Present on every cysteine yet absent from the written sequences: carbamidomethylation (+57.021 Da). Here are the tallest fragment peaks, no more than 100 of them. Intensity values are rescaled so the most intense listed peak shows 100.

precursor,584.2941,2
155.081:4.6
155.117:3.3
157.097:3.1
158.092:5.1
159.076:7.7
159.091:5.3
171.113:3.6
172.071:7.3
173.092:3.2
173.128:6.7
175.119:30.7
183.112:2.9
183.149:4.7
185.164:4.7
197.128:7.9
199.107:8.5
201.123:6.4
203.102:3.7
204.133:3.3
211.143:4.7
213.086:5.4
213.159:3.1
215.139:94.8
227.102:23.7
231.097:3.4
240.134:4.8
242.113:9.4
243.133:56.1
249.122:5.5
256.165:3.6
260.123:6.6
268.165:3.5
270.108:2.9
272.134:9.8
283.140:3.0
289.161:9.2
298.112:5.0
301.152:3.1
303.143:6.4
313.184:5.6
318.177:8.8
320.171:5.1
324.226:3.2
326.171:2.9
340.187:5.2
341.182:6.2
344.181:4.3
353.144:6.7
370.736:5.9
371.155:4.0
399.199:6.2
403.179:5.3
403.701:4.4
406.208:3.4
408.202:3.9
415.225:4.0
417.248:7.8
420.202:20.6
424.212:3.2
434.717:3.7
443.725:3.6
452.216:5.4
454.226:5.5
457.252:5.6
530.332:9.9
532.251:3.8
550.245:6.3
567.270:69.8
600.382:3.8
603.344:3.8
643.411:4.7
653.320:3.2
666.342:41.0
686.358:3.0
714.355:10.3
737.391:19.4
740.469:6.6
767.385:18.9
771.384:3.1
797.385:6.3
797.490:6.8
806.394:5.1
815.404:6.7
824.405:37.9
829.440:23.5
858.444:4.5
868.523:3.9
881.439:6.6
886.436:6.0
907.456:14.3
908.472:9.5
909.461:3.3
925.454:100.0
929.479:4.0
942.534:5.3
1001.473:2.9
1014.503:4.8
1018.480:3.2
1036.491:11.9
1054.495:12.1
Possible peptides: {"LETGTVFMNR": "firm, 99%"}
Mods: none | Calculated mass: 1166.5754 Da | Precursor error: -1.5 ppm | Bond coverage: 9 of 9 | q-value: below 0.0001 | Organism: Ruegeria pomeroyi | Observed mass: 1166.574 Da | Order not shown by the fragments: none
Annotation: y1-NH3 = 158.092 | int. TG = 159.076 | int. TV-CO = 173.128 | y1 = 175.119 | int. TV-H2O = 183.112 | int. TV = 201.123 | int. ET-CO = 203.102 | int. ET-H2O = 213.086 | a2 = 215.139 | int. ET = 231.097 | int. TGT-H2O = 242.113 | b2 = 243.133 | int. TGT = 260.123 | y2-NH3 = 272.134 | y2 = 289.161 | b3-H2O = 326.171 | b3 = 344.181 | y3-NH3 = 403.179 | y7-H2O 2+ = 403.701 | y3 = 420.202 | y8-H2O 2+ = 454.226 | y4-NH3 = 550.245 | y4 = 567.270 | y5 = 666.342 | y6 = 767.385 | y7-H2O = 806.394 | y7 = 824.405 | y8 = 925.454 | y9-H2O = 1036.491 | y9 = 1054.495

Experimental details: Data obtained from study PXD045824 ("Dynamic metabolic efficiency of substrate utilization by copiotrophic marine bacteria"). Species in the dataset: Alteromonas macleodii and Ruegeria pomeroyi DSS-3. Enzyme used for proteolysis: trypsin. MS used: Orbitrap Fusion.